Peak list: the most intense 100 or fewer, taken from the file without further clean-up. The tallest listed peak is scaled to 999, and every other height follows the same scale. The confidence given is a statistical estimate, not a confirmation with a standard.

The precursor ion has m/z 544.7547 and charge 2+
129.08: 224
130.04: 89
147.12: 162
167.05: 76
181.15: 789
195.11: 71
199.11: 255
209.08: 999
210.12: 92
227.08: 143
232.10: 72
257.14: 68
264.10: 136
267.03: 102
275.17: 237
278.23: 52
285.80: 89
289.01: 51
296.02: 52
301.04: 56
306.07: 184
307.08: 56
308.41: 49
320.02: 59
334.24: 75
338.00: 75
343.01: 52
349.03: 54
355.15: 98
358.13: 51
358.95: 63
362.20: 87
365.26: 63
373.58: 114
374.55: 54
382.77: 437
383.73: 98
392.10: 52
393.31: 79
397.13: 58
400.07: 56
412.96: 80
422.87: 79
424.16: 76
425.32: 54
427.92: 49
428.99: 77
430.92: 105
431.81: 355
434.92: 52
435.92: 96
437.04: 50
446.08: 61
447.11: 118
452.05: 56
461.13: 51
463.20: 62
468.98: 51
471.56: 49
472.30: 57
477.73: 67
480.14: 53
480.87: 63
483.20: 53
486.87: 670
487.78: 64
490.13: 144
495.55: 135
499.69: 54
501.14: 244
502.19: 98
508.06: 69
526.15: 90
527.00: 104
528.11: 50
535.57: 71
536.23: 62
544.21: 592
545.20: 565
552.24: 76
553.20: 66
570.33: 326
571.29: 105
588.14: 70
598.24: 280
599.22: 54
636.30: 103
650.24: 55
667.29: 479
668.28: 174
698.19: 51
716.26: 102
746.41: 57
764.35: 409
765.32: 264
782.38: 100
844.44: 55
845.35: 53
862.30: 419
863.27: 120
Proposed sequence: EPPPS(ph)PEKK
Assignment confidence: near certain, 99%
Modifications: phosphorylation on S5
Chemical formula: C45H74N11O18P
Calculated mass: 1087.4951 Da
Precursor error: -0.2 ppm
Explained intensity: 44%
Protein: Microtubule-associated protein 4 (Map4, P27546)
Taxon: Mus musculus
Matched peaks:
129.08: y1-H2O
147.12: y1
199.11: a2
209.08: b2-H2O
227.08: b2
257.14: y2-H2O
275.17: y2
285.80: y5-H3PO4^2+
306.07: b3-H2O
382.77: y7-H3PO4^2+
431.81: y7^2+
490.13: b5-H3PO4
501.14: y4
502.19: y4 13C
570.33: y5-H3PO4
571.29: y5-H3PO4 13C
588.14: b5
650.24: y5-H2O
667.29: y6-H3PO4 or b6-H2O
668.28: y5
716.26: b7-H3PO4
764.35: y7-H3PO4
765.32: y6
844.44: b8-H3PO4
862.30: y7
863.27: y7 13C

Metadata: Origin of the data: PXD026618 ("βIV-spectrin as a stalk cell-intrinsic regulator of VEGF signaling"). The origin of the sample is Mus musculus. Experimental condition: material: endothelial cells; extract: phosphopeptide enrichment, Fe-NTA. Acquisition instrument: Orbitrap Fusion Lumos. Expect fragment mass errors of up to 0.5 m/z.